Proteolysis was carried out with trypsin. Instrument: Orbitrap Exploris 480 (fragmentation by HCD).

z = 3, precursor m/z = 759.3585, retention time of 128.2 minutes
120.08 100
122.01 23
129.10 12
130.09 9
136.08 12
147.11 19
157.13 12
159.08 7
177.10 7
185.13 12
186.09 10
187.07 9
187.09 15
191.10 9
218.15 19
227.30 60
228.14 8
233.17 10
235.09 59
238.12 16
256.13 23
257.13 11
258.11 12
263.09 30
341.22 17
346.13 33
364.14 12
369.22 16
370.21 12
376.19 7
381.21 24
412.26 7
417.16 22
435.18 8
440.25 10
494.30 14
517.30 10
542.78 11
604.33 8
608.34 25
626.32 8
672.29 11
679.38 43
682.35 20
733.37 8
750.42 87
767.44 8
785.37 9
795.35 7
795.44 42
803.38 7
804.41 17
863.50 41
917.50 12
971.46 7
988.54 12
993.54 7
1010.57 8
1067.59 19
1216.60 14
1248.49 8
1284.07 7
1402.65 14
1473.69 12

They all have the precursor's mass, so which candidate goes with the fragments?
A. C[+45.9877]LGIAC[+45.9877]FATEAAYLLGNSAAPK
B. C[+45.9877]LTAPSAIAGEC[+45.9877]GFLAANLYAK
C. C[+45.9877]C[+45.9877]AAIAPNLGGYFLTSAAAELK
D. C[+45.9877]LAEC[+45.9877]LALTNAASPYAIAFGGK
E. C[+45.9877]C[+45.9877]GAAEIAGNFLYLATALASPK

Final answer: B, C[+45.9877]LTAPSAIAGEC[+45.9877]GFLAANLYAK.

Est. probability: 99%
Fragment matches:
immonium F 120.08
a1+ 122.01
y1-H2O+ 129.10
y1-NH3+ 130.09
immonium Y 136.08
y1+ 147.11
internal-AI-CO 157.13
internal-SA 159.08
internal-AI 185.13
internal-AN 186.09
internal-GE 187.07
y2+ 218.15
internal-NL 228.14
a2+ 235.09
internal-APS-H2O 238.12
internal-APS 256.13
internal-AAN 257.13
internal-AGE 258.11
b2+ 263.09
b3-H2O+ 346.13
b3+ 364.14
internal-PSAI 369.22
internal-LAAN 370.21
y3+ 381.21
b4-H2O+ 417.16
b4+ 435.18
internal-PSAIA 440.25
y4+ 494.30
y5+ 608.34
b7-H2O+ 672.29
y6+ 679.38
y7+ 750.42
b8-H2O+ 785.37
b8+ 803.38
y8+ 863.50
y9-NH3+ 993.54
y9+ 1010.57
y10+ 1067.59
b13-H2O+ 1248.49
y13+ 1402.65
y14+ 1473.69